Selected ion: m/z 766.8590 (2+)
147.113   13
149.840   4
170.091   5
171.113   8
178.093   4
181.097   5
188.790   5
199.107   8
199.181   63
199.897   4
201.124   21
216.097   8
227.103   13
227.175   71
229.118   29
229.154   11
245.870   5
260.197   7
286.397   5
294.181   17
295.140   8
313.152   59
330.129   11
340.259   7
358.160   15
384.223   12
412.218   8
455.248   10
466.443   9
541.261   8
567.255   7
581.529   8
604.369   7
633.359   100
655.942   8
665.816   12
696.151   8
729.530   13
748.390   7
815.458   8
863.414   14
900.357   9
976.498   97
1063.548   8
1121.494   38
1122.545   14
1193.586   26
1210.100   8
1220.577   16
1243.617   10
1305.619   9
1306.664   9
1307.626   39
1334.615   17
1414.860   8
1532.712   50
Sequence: PTNVEEDDPELFK
P(correct): 99%
Modified residues: none
Theoretical neutral mass: 1531.7042 Da
Matched intensity: 41%
Bond coverage: 9 of 12
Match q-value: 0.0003
Taxon: Mus musculus
Neutral mass: 1531.703 Da
Order taken from the database: P1-T2, P9-L11
Fragment matches: 147.113 = y1, 294.181 = y2, 633.359 = y5, 748.390 = y6, 863.414 = y7, 1121.494 = y9, 1220.577 = y10, 1334.615 = y11, 199.107 = b2, 313.152 = b3, 412.218 = b4, 541.261 = b5, 900.357 = b8, 181.097 = b2-H2O, 295.140 = b3-H2O, 171.113 = a2, 384.223 = a4, 1532.712 = prec, 358.160 = VEE internal

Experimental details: organism=Mus musculus. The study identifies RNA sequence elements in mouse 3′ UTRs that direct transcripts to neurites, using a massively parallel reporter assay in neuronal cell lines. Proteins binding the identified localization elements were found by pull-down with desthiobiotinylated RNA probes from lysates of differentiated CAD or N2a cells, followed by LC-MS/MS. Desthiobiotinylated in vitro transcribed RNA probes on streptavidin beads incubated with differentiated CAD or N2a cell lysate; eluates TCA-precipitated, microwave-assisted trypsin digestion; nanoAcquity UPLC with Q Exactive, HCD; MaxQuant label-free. Sample details: material: RNA pull-down eluate from differentiated neuronal cell lysate; extract: desthiobiotinylated RNA affinity purification. Digestion protease: trypsin. For these measurements the instrument was Q Exactive HF. Fragments with a clear isotope pattern were recalculated as singly charged ions.